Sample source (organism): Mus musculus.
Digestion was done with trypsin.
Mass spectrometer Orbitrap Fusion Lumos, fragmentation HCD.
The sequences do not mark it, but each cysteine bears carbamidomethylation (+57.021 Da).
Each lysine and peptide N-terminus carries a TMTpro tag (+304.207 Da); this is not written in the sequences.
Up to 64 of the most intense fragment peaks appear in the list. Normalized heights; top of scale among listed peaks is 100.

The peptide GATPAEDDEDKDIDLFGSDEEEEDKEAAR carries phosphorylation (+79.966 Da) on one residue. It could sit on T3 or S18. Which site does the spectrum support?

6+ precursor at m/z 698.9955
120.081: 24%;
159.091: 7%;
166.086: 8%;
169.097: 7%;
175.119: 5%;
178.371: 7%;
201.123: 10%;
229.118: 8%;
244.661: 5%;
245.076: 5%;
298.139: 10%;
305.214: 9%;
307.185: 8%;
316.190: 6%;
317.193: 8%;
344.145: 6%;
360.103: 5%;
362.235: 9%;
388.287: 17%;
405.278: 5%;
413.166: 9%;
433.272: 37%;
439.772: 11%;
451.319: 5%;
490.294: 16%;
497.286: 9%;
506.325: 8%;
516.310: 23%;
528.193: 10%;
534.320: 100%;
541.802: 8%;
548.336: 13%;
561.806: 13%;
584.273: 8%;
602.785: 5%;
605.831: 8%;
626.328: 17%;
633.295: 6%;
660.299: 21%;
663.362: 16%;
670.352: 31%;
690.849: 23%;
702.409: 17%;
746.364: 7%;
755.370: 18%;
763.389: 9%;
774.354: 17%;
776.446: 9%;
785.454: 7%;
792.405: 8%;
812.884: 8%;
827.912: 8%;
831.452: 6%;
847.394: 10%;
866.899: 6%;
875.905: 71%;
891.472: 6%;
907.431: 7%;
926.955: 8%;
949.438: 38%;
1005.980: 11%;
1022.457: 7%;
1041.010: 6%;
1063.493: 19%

Modified at S18: GATPAEDDEDKDIDLFGS[Phospho]DEEEEDKEAAR. The assignment to S18 agrees with b3+ at 534.320, b5+ at 702.409 and b12++ at 926.955, while the assignment to T3 does not.

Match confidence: confident
What each peak is: b3+ (534.320), y13-H3PO4++ (875.905), y14-H3PO4++ (949.438), b2+ (433.272), immonium F (120.081), b3-H2O+ (516.310), y9++ (690.849), y16-H3PO4++ (1063.493), y10++ (755.370), y8++ (626.328), b5+ (702.409), int. DKD (663.362), int. DK (548.336), y7++ (561.806), y15-H3PO4++ (1005.980), y5++ (439.772), int. DI-CO (201.123), int. PAEDD (528.193), y12-H3PO4++ (847.394), int. PAE (298.139), b1+ (362.235), int. DKDI (776.446), intact tag (305.214), y6++ (497.286), int. PAED (413.166), int. DEDK (792.405), int. DI (229.118), b12++ (926.955), y11++ (812.884), y3+ (317.193), a3+ (506.325), int. PA (169.097), y10-H2O++ (746.364), int. DID (344.145), b6+ (831.452), b14++ (1041.010), int. ED (245.076), a2+ (405.278), int. EDD (360.103), y1+ (175.119)